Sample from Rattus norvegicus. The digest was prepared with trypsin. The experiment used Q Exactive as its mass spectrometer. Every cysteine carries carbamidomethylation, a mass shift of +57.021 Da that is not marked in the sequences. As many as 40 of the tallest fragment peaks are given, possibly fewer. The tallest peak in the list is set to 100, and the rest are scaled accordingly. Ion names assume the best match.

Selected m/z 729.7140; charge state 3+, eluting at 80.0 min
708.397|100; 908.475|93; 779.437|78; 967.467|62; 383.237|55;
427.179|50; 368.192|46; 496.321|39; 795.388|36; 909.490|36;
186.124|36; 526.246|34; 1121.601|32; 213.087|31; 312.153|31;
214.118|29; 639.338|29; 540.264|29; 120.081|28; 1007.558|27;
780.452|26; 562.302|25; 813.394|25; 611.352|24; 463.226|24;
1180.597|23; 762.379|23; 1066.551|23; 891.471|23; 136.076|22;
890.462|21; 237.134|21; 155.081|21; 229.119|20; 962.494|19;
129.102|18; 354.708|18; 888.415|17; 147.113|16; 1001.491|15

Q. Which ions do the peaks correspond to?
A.
129.10	y1-H2O
147.11	y1
155.08	internal-PG
186.12	internal-VN-CO
213.09	internal-PD
214.12	internal-VN
229.12	internal-DI
237.13	internal-HV
312.15	b3
354.71	y6^2
368.19	internal-PGVN
383.24	y3
427.18	internal-PDVD
463.23	internal-PDIH
496.32	y4
526.25	b5
540.26	internal-PDVDI
611.35	y5
639.34	b6
708.40	y6
779.44	y7
795.39	b8-H2O
813.39	b8
890.46	y8-H2O
891.47	y8-NH3
908.48	y8
962.49	b19-H2O^2
967.47	b10
1007.56	y9
1066.55	b11
1121.60	y10
1180.60	b12

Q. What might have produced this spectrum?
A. VPDVDISSPGVNVEAPDIHVK (prob. 98%)

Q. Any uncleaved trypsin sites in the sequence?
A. No.